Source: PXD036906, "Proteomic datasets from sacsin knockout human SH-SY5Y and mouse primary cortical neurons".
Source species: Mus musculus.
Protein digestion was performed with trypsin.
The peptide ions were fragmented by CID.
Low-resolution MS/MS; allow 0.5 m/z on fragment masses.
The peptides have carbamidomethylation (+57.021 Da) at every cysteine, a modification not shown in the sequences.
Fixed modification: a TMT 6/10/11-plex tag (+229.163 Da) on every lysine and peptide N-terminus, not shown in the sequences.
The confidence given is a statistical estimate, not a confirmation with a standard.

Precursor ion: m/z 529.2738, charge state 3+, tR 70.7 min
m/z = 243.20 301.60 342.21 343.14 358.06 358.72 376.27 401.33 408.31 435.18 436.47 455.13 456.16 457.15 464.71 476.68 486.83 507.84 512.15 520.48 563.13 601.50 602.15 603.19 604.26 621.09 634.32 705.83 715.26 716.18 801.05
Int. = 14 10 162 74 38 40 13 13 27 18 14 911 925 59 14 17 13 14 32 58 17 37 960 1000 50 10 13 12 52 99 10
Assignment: LSDEDYAQFIR
Assignment confidence: probable
Mods: only the fixed ones; Chemical formula: C68[13C]4H109N16[15N]O23; Calculated mass: 1584.7987 Da; Cleavages seen: 0 of 10; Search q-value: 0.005; Source protein: Small ribosomal subunit protein uS9m (Mrps9, Q9D7N3); Position in protein: 207-217; Organism: Mus musculus; Observed mass: 1584.800 Da; Residues whose order the peaks leave open: L1-R11
Fragment assignments: none made